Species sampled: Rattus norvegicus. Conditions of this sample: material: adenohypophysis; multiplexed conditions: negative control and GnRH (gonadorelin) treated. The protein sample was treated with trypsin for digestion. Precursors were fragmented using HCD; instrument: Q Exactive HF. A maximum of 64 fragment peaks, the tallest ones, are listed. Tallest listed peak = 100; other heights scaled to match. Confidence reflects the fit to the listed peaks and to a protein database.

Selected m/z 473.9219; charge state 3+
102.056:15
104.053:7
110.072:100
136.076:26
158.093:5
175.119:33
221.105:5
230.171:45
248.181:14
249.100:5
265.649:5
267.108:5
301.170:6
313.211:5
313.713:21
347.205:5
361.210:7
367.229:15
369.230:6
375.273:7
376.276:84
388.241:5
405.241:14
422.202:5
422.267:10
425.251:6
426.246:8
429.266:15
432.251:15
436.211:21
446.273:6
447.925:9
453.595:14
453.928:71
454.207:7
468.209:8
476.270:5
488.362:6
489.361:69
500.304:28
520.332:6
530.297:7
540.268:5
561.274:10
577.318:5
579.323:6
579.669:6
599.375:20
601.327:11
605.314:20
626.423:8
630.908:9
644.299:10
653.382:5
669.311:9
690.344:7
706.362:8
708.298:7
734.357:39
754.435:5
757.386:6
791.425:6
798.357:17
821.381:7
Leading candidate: (tmt)-QAAVLM(ox)EQER
Probability correct: 0.90
Modified residues: a TMT 6/10/11-plex tag on the N-terminus and oxidation on M6
Monoisotopic mass: 1418.7391 Da
Precursor error: +3.4 ppm
Share of listed intensity explained: 20%
Protein: Splicing factor 3b, subunit 2 (Predicted), isoform CRA_a (Sf3b2, A6HZ38)
Protein positions: 166-175
Species: Rattus norvegicus
Stretches of unproven order: Q1-A2, M6-E9
Peak labels:
whole tag: 230.171
y1: 175.119
b3: 500.304
b4: 599.375
imm E: 102.056
b2: 429.266
y5-CH4SO: 644.299
y5: 708.298
y6: 821.381
imm M: 104.053
y6-CH4SO: 757.386
y1-NH3: 158.093